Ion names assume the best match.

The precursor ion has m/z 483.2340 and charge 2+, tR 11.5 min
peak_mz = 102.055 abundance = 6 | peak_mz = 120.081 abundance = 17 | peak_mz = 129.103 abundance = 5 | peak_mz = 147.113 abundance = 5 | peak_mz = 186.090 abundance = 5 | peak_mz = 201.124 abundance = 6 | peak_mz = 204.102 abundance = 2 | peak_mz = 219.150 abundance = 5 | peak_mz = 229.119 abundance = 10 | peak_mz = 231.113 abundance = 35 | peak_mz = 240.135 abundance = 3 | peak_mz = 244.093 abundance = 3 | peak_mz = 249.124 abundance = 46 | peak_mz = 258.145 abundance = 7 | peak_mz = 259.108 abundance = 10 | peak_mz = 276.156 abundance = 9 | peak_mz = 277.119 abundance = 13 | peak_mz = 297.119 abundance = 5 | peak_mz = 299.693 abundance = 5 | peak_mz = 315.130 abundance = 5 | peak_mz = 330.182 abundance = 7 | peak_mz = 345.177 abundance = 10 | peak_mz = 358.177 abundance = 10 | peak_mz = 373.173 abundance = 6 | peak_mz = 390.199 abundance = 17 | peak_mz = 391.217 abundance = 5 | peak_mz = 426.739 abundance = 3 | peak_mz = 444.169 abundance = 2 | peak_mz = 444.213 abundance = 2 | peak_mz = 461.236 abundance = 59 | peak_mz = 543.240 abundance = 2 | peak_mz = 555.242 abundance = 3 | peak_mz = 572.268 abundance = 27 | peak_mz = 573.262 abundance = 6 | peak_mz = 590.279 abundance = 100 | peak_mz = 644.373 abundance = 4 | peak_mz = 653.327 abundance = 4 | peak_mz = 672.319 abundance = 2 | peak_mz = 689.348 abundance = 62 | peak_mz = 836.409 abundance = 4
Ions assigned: [(147.113, "y1"), (276.156, "y2"), (390.199, "y3"), (461.236, "y4"), (590.279, "y5"), (689.348, "y6"), (345.177, "y6²⁺"), (836.409, "y7"), (277.119, "b2"), (129.103, "y1-H2O"), (258.145, "y2-H2O"), (373.173, "y3-NH3"), (444.213, "y4-NH3"), (572.268, "y5-H2O"), (672.319, "y6-NH3"), (259.108, "b2-H2O"), (358.177, "b3-H2O"), (102.055, "a1"), (249.124, "a2"), (201.124, "VE-CO internal"), (229.119, "VE internal"), (244.093, "NE internal"), (297.119, "EAN-H2O internal"), (315.130, "EAN internal"), (120.081, "imm F")]
Possible peptides: {"EFVEANEK": "high, 99%"}
Mods: none; Molecular formula: C42H64N10O16; Theoretical neutral mass: 964.4502 Da; Matched intensity: 83%; Bonds covered: 7 of 7; Protein: Methyl-coenzyme M reductase subunit alpha (mcrA, Q6LWZ5); Taxon: Methanococcus maripaludis; Observed mass: 964.453 Da

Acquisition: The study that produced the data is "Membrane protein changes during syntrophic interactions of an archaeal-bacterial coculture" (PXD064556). Organisms in this study: Nitratidesulfovibrio vulgaris str. Hildenborough and Methanococcus maripaludis S2. Recorded for this sample: treatment: monoculture; material: whole cells; medium: CCMA medium, anaerobic, 37 °C; time: stationary phase. The proteins were cleaved with trypsin. Spectra from Orbitrap Exploris 480, fragmentation method HCD.